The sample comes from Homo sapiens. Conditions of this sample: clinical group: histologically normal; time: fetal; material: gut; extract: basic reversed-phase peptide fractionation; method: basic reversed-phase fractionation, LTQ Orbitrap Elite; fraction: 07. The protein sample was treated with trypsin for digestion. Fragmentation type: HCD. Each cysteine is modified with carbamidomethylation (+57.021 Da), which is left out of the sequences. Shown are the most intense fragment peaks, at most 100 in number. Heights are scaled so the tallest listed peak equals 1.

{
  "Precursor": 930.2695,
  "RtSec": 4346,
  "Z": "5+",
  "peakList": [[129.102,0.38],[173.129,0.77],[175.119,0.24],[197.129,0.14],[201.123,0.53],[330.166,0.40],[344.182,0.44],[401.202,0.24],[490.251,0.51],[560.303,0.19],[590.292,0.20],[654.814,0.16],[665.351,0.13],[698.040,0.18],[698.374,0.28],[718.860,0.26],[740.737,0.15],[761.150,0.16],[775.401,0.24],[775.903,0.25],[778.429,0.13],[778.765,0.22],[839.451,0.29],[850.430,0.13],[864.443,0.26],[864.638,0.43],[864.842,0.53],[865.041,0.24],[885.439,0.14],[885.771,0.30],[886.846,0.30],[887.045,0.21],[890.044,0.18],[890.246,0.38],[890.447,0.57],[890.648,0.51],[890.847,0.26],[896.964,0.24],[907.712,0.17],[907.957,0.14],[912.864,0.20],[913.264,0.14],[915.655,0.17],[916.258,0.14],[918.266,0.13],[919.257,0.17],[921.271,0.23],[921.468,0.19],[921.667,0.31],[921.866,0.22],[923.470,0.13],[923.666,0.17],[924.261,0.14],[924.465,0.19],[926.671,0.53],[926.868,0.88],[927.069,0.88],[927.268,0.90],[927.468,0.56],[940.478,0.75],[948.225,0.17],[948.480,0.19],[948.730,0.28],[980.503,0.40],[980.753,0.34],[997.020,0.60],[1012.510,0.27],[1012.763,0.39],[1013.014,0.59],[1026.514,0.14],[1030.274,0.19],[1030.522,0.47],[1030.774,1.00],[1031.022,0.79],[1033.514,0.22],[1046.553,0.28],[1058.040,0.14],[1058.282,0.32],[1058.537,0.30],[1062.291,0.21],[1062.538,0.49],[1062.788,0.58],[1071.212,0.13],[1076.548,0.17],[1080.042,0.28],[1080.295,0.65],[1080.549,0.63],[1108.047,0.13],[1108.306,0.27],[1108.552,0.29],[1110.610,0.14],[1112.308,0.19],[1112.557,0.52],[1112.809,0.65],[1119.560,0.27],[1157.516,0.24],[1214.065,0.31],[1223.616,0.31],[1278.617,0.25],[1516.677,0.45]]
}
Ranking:
  SLEAQAEKYSQKEDRYEEEIKVLSDKLKEAETRAEFAER selected as M+1 (0.90)
PTMs: none
Chemical formula: C200H321N55O72
Calculated mass: 4645.3148 Da
Matched intensity: 39%
Backbone bonds with an ion: 16 of 38
Organism: Homo sapiens
Stretches of unproven order: S1-L2, Q5-E19, A30-E31, T32-E38
Labelled peaks:
  175.119 y1
  490.251 y8++
  590.292 y10++
  654.814 y11++
  718.860 y12++
  775.401 y13++
  839.451 y14++
  896.964 y15++
  940.478 y16++
  997.020 y17++
  1046.553 y18++
  698.040 y18+++
  1110.610 y19++
  740.737 y19+++
  778.429 y20+++
  890.044 y37^5
  201.123 b2
  330.166 b3
  401.202 b4
  1157.516 b19++
  1214.065 b20++
  885.439 b22+++
  173.129 a2
  926.671 precursor-NH3^5
  698.374 y18+++ M+1
  775.903 y13++ M+1
  778.765 y20+++ M+1
  885.771 b22+++ M+1
  890.246 y37^5 M+1
  890.447 y37^5 M+2
  890.648 y37^5 M+3
  926.868 precursor-NH3^5 M+1
  927.069 precursor-NH3^5 M+2
  927.268 precursor-NH3^5 M+3